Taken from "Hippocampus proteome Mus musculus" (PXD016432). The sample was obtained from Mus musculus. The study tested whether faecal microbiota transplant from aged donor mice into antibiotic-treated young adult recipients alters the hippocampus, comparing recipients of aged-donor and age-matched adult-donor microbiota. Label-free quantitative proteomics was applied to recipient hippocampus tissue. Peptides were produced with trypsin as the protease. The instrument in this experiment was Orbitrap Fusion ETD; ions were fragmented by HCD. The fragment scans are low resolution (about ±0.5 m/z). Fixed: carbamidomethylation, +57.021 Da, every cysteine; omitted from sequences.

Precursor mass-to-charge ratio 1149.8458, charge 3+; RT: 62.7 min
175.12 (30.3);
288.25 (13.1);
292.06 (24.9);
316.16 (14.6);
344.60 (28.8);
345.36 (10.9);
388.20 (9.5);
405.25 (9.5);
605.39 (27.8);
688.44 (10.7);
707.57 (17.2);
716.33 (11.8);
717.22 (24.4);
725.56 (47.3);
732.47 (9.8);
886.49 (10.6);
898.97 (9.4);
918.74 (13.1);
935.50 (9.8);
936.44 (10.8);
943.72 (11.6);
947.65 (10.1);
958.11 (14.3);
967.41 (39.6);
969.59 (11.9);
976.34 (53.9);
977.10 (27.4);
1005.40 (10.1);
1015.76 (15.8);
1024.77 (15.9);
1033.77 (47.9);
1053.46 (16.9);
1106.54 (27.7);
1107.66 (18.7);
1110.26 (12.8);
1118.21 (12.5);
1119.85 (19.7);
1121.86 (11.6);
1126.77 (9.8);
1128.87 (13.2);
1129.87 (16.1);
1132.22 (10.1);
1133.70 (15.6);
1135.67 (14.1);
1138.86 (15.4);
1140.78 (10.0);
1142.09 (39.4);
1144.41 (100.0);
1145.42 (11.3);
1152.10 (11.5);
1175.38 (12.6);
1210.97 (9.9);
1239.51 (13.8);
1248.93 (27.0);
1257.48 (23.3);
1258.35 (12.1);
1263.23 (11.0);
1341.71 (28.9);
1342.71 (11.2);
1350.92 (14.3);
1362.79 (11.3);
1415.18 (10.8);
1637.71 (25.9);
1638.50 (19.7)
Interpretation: MCINTEWGAFGDDGSLEDIRTEFDRELDR (0.90)
Modifications: only the fixed ones | Formula: C145H219N41O53S2 | Precursor error: +0.4 ppm | Explained intensity: 28% | Bond coverage: 12 of 28 | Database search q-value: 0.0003 | Source protein: Hexokinase-1 (Hk1, P17710) | Protein's organism: Mus musculus | Measured neutral mass: 3446.516 Da
Assigned peaks:
175.12: y1
292.06: b2
405.25: b3
688.44: y5
725.56: y11^2
935.50: b7
943.72: y24^3
947.65: y15^2
976.34: y16^2
1033.77: y17^2
1106.54: y28^3
1119.85: y19^2
1239.51: a11
1257.48: y22^2